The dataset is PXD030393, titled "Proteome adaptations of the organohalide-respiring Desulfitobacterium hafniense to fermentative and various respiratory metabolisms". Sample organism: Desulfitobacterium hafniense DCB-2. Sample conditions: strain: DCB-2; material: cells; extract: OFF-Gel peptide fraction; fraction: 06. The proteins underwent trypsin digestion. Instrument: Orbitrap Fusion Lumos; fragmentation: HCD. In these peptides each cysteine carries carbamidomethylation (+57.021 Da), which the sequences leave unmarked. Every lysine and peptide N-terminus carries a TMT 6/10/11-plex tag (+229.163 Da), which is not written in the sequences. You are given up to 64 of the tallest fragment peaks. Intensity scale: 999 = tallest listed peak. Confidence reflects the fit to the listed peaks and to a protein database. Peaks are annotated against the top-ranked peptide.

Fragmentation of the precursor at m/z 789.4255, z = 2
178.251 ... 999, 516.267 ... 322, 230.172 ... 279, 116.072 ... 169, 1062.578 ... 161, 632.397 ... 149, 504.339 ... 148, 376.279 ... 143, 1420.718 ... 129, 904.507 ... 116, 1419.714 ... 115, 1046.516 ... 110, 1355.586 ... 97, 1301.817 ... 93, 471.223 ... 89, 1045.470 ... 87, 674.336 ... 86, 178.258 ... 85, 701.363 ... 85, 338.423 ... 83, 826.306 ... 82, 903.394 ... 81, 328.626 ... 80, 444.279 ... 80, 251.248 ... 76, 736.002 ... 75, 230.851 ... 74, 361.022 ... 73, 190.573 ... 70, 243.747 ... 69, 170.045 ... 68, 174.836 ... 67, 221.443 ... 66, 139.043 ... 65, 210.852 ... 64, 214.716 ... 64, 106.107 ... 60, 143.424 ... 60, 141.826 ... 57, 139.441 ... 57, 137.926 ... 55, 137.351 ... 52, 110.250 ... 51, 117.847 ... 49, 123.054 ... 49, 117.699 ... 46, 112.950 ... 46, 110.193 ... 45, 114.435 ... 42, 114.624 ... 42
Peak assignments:
y1 +K	376.279
y3 +GA	504.339
y5 +GA	632.397
y9	904.507
y11 +GT	1062.578
b3 +GND	516.267
b5 +GT	674.336
tag ion	230.172
Sequences that fit: {"GNDGTGSGAGAGAK": 0.90}
Modified residues: only the fixed ones
Chemical formula: C58[13C]8H110N18[15N]2O24
Calculated mass: 1576.8211 Da
Protein match: Sporulation protein YtfJ (Dhaf_0908, B8FY84)
Protein positions: 59-72
Taxon: Desulfitobacterium hafniense
Measured neutral mass: 1576.836 Da